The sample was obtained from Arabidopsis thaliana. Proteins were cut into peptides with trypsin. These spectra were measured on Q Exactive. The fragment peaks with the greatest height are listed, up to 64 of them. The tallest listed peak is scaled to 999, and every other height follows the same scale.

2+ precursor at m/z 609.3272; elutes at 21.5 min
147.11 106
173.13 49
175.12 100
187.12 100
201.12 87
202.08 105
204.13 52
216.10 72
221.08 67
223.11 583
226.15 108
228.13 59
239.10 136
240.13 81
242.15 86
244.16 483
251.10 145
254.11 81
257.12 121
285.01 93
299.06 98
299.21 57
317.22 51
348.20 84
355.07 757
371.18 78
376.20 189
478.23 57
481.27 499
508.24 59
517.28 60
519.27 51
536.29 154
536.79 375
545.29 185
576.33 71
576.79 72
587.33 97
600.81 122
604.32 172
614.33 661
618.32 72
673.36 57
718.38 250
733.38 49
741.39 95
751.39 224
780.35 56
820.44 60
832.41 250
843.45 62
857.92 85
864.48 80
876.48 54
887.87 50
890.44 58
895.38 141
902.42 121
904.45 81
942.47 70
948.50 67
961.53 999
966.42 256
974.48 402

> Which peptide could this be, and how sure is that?
GAQPLHPAAMPK, confident

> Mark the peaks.
147.11 = y1 | 226.15 = y2-H2O | 240.13 = PAA internal | 244.16 = y2 | 257.12 = b3 | 348.20 = PLH internal | 371.18 = PAAM internal | 376.20 = y7^2 | 481.27 = y9^2 | 517.28 = y5 | 536.79 = y10-NH3^2 | 587.33 = PLHPAA internal | 600.81 = precursor-NH3^2 | 604.32 = b6 | 614.33 = y6 | 751.39 = y7 | 843.45 = b9 | 864.48 = y8 | 961.53 = y9 | 974.48 = b10

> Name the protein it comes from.
DEAD-box ATP-dependent RNA helicase 40 (RH40, Q9SQV1), residues 350 to 361 (not unique: other genes encoding it, 2).

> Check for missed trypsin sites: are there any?
Missed cleavages: none.